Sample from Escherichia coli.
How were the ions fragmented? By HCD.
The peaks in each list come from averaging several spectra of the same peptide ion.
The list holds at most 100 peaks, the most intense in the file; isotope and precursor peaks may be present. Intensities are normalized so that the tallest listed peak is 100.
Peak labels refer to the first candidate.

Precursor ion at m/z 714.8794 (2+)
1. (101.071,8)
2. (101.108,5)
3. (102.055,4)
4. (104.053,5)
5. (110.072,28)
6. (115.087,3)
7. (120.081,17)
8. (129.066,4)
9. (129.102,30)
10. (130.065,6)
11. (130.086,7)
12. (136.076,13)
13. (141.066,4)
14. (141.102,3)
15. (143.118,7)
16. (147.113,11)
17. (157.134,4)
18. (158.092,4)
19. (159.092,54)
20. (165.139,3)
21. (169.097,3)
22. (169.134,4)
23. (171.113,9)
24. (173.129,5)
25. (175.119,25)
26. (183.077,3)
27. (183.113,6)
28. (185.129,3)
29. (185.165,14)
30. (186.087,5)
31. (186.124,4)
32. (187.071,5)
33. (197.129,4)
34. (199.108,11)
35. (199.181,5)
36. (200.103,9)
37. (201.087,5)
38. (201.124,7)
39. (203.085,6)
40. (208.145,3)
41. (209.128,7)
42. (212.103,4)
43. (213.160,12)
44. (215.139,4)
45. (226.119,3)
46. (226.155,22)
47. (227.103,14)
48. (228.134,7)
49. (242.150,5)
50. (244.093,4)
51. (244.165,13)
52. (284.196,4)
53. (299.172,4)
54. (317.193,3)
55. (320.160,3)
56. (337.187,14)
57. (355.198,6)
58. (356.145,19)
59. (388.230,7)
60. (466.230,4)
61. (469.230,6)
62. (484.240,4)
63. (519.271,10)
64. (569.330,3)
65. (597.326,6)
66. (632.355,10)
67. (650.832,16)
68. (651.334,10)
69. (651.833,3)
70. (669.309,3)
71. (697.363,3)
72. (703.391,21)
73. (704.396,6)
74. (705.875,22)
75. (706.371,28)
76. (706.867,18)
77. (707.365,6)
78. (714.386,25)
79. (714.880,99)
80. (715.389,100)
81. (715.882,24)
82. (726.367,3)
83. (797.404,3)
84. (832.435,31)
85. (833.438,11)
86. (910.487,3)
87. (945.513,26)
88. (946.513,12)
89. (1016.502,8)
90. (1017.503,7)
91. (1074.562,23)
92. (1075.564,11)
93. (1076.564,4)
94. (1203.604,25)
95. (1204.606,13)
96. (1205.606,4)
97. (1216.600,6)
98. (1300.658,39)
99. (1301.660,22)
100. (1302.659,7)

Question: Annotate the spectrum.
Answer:
101.108,a1
102.055,immonium E
104.053,immonium M
157.134,internal AL-CO
158.092,y1-NH3
175.119,y1
183.077,internal EA-H2O
185.129,internal AL
199.108,internal PE-CO
201.087,internal EA
203.085,internal MA
208.145,b2-H2O
209.128,b2-NH3
226.155,b2
227.103,internal PE
317.193,y3
337.187,b3-H2O
355.198,b3
356.145,internal PEE
388.230,y4
466.230,b4-H2O
469.230,internal PEEI
484.240,b4
519.271,y5
569.330,a5
597.326,b5
632.355,y6
650.832,y12²⁺
651.334,y12²⁺ isotope
651.833,y12²⁺ 2nd isotope
669.309,internal PEEIEA
703.391,y7
704.396,y7 isotope
705.875,prec-H2O²⁺
706.371,prec-NH3²⁺
706.867,prec-NH3²⁺ isotope
707.365,prec-NH3²⁺ 2nd isotope
714.880,prec²⁺
715.389,prec²⁺ isotope
715.882,prec²⁺ 2nd isotope
726.367,b6
797.404,b7
832.435,y8
833.438,y8 isotope
910.487,b8
945.513,y9
946.513,y9 isotope
1074.562,y10
1075.564,y10 isotope
1076.564,y10 2nd isotope
1203.604,y11
1204.606,y11 isotope
1205.606,y11 2nd isotope
1300.658,y12
1301.660,y12 isotope
1302.659,y12 2nd isotope

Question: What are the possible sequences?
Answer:
- KPEEIEALMAAAR, 0.99

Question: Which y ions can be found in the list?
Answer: y1, y3, y4, y5, y6, y7, y8, y9, y10, y11 and y12.

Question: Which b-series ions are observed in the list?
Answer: b2, b3, b4, b5, b6, b7 and b8.